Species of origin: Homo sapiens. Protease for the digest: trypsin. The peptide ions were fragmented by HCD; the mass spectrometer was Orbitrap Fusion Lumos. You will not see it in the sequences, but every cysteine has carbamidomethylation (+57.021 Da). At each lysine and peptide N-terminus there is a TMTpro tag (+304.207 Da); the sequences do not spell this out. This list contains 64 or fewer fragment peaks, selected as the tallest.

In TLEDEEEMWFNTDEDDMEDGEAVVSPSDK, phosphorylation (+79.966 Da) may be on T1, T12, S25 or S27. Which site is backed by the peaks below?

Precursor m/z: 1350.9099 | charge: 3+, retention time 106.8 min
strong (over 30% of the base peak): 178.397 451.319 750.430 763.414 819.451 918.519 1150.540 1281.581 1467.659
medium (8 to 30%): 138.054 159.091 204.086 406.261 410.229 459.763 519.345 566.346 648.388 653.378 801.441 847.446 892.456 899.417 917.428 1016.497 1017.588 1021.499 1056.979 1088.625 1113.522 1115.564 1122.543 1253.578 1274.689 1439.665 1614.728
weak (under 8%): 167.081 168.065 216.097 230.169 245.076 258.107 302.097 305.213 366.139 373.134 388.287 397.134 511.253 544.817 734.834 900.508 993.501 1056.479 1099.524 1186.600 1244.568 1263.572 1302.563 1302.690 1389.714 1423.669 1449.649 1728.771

A modification at S25 accounts for y3+ at 653.378 and y4+ at 750.430, whereas one at S27 does not. S25, not T12, is consistent with y5+ at 917.428, y6+ at 1016.497 and y7+ at 1115.564. The signal assigned to b7+ at 1150.540, b8+ at 1281.581 and b9+ at 1467.659 is compatible with S25 and not with T1. So it is S25: TLEDEEEMWFNTDEDDMEDGEAVVS(+79.97)PSDK.

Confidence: 99%
Matched peaks:
750.430 y4+
1281.581 b8+
918.519 y6-H3PO4+
1150.540 b7+
819.451 y5-H3PO4+
451.319 y1+
1467.659 b9+
763.414 b4+
1021.499 b6+
1088.625 y8-H3PO4+
1017.588 y7-H3PO4+
917.428 y5+
892.456 b5+
159.091 immonium W
1253.578 a8+
566.346 y2+
1614.728 b10+
648.388 b3+
653.378 y3+
1016.497 y6+
459.763 y6-H3PO4++
1439.665 a9+
410.229 y5-H3PO4++
406.261 b1+
1122.543 a7+
1274.689 y10-H3PO4+
899.417 y5-H2O+
519.345 b2+
1115.564 y7+
305.213 whole tag
1186.600 y8+
1728.771 b11+
1389.714 y11-H3PO4+
373.134 internal-DGEA
1263.572 b8-H2O+
302.097 internal-EDG
216.097 internal-NT
258.107 internal-GEA
544.817 y8-H3PO4++
245.076 internal-ED
366.139 internal-VVS(+79.97)
1449.649 b9-H2O+
993.501 a6+